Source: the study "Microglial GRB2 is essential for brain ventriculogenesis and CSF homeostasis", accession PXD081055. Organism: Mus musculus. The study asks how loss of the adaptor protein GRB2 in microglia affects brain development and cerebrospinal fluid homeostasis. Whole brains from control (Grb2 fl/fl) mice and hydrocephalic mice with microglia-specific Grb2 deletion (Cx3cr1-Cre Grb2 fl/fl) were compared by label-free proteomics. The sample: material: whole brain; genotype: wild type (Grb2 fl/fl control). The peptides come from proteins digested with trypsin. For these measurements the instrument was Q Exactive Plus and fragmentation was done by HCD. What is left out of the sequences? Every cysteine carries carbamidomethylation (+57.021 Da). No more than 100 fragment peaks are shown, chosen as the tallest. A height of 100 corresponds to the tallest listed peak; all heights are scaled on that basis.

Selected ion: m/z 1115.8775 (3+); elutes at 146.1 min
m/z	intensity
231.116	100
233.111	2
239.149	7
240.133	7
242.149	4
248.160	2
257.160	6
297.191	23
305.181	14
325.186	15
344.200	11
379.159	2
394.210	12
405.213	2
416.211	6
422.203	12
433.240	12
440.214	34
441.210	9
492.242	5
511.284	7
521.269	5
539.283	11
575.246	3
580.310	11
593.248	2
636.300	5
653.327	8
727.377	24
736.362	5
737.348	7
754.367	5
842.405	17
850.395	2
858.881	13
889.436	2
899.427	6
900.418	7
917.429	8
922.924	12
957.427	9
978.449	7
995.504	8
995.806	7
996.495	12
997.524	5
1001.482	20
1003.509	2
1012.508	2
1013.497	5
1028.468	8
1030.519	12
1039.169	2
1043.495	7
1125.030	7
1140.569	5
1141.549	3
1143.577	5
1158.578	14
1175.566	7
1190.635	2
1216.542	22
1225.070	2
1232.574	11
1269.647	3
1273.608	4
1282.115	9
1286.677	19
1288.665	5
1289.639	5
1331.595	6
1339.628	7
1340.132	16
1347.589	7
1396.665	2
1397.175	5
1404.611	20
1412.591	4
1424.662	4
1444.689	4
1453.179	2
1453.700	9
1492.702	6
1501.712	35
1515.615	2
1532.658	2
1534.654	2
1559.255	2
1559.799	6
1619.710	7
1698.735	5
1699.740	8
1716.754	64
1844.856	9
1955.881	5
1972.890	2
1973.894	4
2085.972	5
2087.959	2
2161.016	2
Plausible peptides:
  MVIPGGIDVNTYLQKPSQGMTSADDFFQGTK (confidence 0.99)
PTMs: none
Formula: C147H229N37O48S2
Calculated mass: 3344.6057 Da
Precursor error: +1.5 ppm
Backbone bonds with an ion: 26 of 30
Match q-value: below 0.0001
Organism: Mus musculus
Neutral mass: 3344.611 Da
Order taken from the database: M1-V2, G6-I7, T21-S22, T30-K31
Fragment ions: 231.116 b2, 1716.754 y16, 1501.712 y28++, 440.214 internal-PGGID, 727.377 y6, 1216.542 y11, 1404.611 y13, 1001.482 y28+++, 842.405 y7, 1340.132 y24++ isotope, 325.186 internal-IPGG, 305.181 y3, 858.881 y16++, 922.924 y17++, 433.240 y4, 1232.574 y22++, 344.200 b3, 580.310 y5, 539.283 internal-PGGIDV, 957.427 y8, 1844.856 y17, 1282.115 y23++, 1699.740 y16-NH3, 1028.468 y9, 1339.628 y24++, 1125.030 y20++, 1043.495 y19++, 1175.566 y21++, 1619.710 y15, 1347.589 y12, 978.449 y18-NH3++, 1492.702 y28-H2O++, 416.211 y4-NH3, 257.160 internal-QK, 2085.972 y19, 1955.881 y18-NH3, 1698.735 y16-H2O, 492.242 internal-NTYL, 242.149 internal-LQ, 1444.689 y27-NH3++, 1973.894 y18 isotope, 1424.662 y26++, 1273.608 y23-NH3++, 1972.890 y18, 1039.169 y29+++, 1453.179 y27++, 405.213 internal-YLQ, 1532.658 y14, 379.159 internal-NTY, 248.160 y2